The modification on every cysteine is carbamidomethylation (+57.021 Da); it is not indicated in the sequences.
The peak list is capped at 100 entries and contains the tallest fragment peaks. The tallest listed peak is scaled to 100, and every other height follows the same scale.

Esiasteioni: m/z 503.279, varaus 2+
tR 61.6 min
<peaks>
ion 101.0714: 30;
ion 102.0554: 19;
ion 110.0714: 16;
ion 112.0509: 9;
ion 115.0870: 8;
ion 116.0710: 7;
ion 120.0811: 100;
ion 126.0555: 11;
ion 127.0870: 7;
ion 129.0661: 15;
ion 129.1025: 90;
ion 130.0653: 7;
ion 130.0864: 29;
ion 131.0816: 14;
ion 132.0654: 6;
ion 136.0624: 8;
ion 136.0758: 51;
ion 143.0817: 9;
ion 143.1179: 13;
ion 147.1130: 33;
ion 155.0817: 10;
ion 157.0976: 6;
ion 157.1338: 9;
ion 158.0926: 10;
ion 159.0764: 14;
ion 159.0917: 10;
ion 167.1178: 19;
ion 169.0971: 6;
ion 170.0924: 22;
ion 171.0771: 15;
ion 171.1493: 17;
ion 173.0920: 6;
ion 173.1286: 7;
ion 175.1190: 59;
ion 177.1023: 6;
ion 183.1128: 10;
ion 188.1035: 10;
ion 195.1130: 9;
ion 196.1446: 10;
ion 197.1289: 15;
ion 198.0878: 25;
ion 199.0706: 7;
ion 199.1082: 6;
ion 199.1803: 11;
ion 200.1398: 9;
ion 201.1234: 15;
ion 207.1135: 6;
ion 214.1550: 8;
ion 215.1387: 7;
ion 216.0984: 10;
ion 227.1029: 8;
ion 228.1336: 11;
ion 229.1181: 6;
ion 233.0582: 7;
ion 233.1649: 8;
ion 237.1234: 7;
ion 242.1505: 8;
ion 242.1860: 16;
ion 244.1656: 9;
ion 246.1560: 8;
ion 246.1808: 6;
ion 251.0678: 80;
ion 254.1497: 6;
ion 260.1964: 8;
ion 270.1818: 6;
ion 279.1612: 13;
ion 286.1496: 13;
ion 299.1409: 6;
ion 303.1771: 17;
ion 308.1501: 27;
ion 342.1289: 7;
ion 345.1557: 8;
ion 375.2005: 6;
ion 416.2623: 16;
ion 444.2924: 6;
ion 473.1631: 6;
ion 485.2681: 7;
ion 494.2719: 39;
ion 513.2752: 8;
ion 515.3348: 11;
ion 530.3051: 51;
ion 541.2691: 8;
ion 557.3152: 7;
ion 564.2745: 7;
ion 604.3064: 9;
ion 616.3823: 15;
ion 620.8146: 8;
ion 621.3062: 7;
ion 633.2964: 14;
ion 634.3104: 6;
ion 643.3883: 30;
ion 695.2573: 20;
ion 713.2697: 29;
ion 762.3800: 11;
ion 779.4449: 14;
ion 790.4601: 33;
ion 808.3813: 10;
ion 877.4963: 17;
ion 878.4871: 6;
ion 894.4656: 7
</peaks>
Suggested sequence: QSFLNIQR (confidence 99%)
Molecular formula: C44H72N14O13
Monoisotopic mass: 1004.5403 Da
Intensity explained: 31%
From protein: Uncharacterized protein (D9Q98_004866, A0A9D4YWH6)
Organism: Chlorella vulgaris
Order taken from the database: none
Assignments: a1 101.0714 | imm F 120.0811 | y1-NH3 158.0926 | y1 175.1190 | a2 188.1035 | b2-H2O 198.0878 | b2-NH3 199.0706 | b2 216.0984 | y2-NH3 286.1496 | y2 303.1771 | b3-H2O 345.1557 | internal-FLN 375.2005 | y3 416.2623 | prec-H2O²⁺ 494.2719 | y4-NH3 513.2752 | y4 530.3051 | y5 643.3883 | y6 790.4601 | y7 877.4963

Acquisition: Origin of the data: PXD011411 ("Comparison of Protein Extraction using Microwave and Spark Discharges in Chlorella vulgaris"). Sample from Chlorella vulgaris. Sample conditions: material: whole cells; treatment: spark discharge; extract: pellet; time: directly processed. The digesting enzyme was trypsin. Acquisition: HCD on Q Exactive.